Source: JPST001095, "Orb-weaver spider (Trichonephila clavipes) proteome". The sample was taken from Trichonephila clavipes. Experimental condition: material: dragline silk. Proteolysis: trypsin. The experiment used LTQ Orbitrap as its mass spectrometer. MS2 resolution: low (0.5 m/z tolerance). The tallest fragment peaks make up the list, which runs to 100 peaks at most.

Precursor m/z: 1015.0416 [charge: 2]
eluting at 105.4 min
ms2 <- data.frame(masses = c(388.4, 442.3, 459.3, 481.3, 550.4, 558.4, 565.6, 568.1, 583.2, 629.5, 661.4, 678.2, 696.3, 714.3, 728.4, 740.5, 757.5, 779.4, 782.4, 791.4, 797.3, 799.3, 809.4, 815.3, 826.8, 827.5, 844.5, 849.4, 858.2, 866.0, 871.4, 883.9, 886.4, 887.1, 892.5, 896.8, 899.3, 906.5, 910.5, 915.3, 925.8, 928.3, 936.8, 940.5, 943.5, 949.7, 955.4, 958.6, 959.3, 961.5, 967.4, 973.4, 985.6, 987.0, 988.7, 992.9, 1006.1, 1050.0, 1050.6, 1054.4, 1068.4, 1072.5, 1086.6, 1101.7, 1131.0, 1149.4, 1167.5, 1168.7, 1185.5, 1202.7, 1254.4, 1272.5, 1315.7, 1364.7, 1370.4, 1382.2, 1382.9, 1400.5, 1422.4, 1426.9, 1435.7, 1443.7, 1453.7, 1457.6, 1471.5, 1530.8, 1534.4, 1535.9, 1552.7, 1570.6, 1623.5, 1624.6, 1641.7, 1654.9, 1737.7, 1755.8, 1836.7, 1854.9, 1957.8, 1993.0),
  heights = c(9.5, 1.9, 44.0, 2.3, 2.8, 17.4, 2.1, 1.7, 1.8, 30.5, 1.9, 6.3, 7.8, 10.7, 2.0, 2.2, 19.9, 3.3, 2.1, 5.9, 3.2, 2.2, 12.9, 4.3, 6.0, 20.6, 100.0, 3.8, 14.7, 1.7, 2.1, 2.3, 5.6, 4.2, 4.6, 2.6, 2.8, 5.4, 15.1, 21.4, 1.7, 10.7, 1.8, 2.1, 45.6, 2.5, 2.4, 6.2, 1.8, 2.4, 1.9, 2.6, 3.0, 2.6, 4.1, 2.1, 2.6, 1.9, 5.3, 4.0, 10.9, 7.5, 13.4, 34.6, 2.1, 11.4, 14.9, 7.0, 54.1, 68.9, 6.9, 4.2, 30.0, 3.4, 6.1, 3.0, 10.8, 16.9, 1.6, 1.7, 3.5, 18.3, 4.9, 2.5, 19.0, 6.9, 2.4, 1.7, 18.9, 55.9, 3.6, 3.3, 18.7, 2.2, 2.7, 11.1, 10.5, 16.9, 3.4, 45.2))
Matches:
* ISGGPSSQITSAVSQAVANVR | 0.99
Mods: none
Error: +4.3 ppm
Intensity explained: 77%
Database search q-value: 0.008
Protein: Aciniform spidroin 1A variant 1 (AcSp1A1, A0A8X6WHC4)
Organism: Trichonephila clavipes
Measured neutral mass: 2028.069 Da
Peak assignments: 388.4 = y3, 459.3 = y4, 558.4 = y5, 629.5 = y6, 757.5 = y7, 844.5 = y8, 943.5 = y9, 1101.7 = y11, 1202.7 = y12, 1315.7 = y13, 1443.7 = y14, 1530.8 = y15, 858.2 = y17^2+, 915.3 = y19^2+, 958.6 = y20^2+, 714.3 = b8, 827.5 = b9, 928.3 = b10, 1086.6 = b12, 1185.5 = b13, 1272.5 = b14, 1400.5 = b15, 1471.5 = b16, 1570.6 = b17, 1641.7 = b18, 1755.8 = b19, 1854.9 = b20, 442.3 = y4-NH3, 740.5 = y7-NH3, 481.3 = b6-H2O, 696.3 = b8-H2O, 809.4 = b9-H2O, 910.5 = b10-H2O, 1068.4 = b12-H2O, 1167.5 = b13-H2O, 1382.9 = b15-H2O, 1453.7 = b16-H2O, 1552.7 = b17-H2O, 799.3 = a9, 1006.1 = precursor-H2O^2+